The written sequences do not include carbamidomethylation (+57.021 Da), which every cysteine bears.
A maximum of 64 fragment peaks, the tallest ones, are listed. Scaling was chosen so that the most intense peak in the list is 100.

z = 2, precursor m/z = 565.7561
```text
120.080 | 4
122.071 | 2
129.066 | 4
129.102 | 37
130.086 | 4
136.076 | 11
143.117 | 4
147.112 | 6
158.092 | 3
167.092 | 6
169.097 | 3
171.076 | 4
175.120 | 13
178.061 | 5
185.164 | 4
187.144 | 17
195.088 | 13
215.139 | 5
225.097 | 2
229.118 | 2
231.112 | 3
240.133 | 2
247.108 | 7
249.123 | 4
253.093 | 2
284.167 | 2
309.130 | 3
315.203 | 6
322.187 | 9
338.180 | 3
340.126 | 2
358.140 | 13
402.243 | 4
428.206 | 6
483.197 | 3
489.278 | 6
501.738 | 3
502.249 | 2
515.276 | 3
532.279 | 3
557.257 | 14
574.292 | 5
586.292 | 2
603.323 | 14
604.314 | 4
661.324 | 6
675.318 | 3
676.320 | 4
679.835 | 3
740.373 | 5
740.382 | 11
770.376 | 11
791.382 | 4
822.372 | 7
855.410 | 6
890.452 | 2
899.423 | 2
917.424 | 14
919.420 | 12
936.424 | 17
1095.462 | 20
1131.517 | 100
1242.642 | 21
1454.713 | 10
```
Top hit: none found
Neutral mass: 1129.498 Da

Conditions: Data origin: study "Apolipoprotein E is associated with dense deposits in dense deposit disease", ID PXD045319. Source organism: Homo sapiens. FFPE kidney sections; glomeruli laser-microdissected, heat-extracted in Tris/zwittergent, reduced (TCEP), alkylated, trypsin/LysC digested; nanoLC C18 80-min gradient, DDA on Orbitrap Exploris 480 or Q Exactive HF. The sample: material: laser-microdissected glomeruli (FFPE kidney biopsy). The peptides result from digestion with trypsin.